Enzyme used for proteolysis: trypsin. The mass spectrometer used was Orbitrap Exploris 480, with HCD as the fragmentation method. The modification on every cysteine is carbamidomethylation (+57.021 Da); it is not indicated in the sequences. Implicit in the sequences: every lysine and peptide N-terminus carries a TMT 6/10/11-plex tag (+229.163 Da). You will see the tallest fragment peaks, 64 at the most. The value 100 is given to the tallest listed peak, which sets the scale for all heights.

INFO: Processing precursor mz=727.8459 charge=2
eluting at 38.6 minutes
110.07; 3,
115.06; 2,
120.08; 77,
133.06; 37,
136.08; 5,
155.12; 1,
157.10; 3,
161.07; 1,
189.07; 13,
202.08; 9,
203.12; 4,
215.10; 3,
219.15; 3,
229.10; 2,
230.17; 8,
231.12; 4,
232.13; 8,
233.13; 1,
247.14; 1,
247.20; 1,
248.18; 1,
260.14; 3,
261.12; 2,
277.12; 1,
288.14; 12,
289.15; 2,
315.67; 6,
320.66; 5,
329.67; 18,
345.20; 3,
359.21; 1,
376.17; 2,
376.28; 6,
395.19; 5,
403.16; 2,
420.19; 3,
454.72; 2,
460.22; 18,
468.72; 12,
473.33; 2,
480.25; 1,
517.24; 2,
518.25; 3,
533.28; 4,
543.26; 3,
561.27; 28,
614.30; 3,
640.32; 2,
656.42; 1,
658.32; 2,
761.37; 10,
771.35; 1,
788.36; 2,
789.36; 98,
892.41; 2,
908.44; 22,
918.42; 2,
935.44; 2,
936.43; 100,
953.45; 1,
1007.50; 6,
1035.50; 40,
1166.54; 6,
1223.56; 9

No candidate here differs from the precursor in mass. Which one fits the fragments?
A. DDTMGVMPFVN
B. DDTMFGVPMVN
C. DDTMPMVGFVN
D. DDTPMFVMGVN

D, i.e. DDTPMFVMGVN. Matched fragment ions of the b and y series: 6 for A, 6 for B, 7 for C and 13 for D.

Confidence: firm
Annotation: imm(F) 120.08, y1 133.06, internal GV 157.10, internal MG-CO 161.07, internal MG 189.07, internal VM-CO 203.12, y2-NH3 215.10, internal FV-CO 219.15, internal PM 229.10, tag ion 230.17, internal VM 231.12, y2 232.13, internal FV 247.14, internal VMG 288.14, y3 289.15, b1 345.20, internal PMF 376.17, y4-NH3 403.16, y4 420.19, b2 460.22, a3 533.28, b3-H2O 543.26, b3 561.27, b4-H2O 640.32, b4 658.32, a5 761.37, b5-H2O 771.35, b5 789.36, a6 908.44, b6-H2O 918.42, b6 936.43, a7 1007.50, b7 1035.50, b8 1166.54, b9 1223.56